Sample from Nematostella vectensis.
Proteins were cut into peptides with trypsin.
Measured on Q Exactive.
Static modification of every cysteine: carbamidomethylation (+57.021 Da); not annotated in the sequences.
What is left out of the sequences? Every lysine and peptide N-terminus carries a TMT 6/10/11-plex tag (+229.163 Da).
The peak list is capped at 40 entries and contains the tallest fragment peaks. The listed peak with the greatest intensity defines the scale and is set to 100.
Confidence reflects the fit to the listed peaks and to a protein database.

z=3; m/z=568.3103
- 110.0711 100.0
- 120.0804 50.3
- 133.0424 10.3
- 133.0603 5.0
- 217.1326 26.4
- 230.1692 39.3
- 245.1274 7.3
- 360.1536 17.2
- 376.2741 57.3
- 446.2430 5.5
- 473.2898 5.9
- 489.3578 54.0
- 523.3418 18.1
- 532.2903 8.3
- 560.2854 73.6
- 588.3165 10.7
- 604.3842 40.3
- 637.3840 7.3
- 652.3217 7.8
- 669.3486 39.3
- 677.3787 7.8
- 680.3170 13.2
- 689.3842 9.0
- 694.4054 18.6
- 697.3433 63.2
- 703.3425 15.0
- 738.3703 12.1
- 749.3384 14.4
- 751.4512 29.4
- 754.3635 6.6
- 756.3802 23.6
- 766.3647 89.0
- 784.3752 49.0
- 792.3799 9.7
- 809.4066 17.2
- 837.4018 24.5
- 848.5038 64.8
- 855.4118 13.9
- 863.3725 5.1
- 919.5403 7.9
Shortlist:
* DTNHSAPFDLK (very strong)
Mods: only the fixed ones; Molecular formula: C70[13C]8H121N17[15N]2O23; Calculated mass: 1701.9092 Da; Mass error: -0.1 ppm; Backbone bonds with an ion: 9 of 10; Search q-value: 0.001; Protein match: Coatomer subunit gamma (NEMVEDRAFT_v1g186367, A7S6Q5); Neutral mass: 1701.909 Da; Order taken from the database: D1-T2
Ions assigned: 376.2741 -> y1; 489.3578 -> y2; 604.3842 -> y3; 751.4512 -> y4; 848.5038 -> y5; 919.5403 -> y6; 446.2430 -> b2; 560.2854 -> b3; 697.3433 -> b4; 784.3752 -> b5; 855.4118 -> b6; 680.3170 -> b4-NH3; 766.3647 -> b5-H2O; 837.4018 -> b6-H2O; 532.2903 -> a3; 669.3486 -> a4; 756.3802 -> a5; 217.1326 -> internal PF-CO; 245.1274 -> internal PF; 360.1536 -> internal PFD; 110.0711 -> imm. H; 120.0804 -> imm. F; 230.1692 -> tag ion